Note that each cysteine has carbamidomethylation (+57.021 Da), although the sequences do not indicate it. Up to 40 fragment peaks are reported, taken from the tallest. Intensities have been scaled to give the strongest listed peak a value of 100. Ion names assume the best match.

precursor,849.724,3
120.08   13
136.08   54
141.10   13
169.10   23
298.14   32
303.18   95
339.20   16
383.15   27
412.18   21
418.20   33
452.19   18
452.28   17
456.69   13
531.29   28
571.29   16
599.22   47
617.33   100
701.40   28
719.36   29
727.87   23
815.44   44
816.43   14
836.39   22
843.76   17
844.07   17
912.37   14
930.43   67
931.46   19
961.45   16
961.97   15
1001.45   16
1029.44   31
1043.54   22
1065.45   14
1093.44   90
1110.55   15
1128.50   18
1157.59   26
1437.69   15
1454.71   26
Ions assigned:
m/z 303.18: y2
m/z 418.20: y3
m/z 531.29: y4
m/z 701.40: y6
m/z 815.44: y7
m/z 1043.54: y9
m/z 1157.59: y10
m/z 1454.71: y13
m/z 727.87: y13++
m/z 452.19: b4
m/z 599.22: b5
m/z 1093.44: b9
m/z 1437.69: y13-NH3
m/z 719.36: y13-NH3++
m/z 383.15: b7-H2O++
m/z 912.37: b8-H2O
m/z 456.69: b8-H2O++
m/z 1029.44: b9-CH4SO
m/z 1065.45: a9
m/z 141.10: PA-CO internal
m/z 169.10: PA internal
m/z 298.14: PAE internal
m/z 412.18: PAEN internal
m/z 120.08: Imm-F
m/z 136.08: Imm-Y
m/z 816.43: y7 isotope
Top candidate: HGEQM(+15.99)PSFYPAENLDNGLIDQR, fairly confident, 90%
Theoretical neutral mass: 2546.1496 Da
Intensity explained: 68%
Cleavages seen: 10 of 21
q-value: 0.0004
Precursor neutral mass: 2546.150 Da
Order not fixed by the main ion series: H1-Q4, P6-Y9, P10-E12, L14-D15, G17-L18, Q21-R22

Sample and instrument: The sample: run type: standard; material: synthetic tryptic peptide pool. The instrument was Orbitrap Fusion ETD, and the fragmentation method was HCD. Material: synthetic peptides.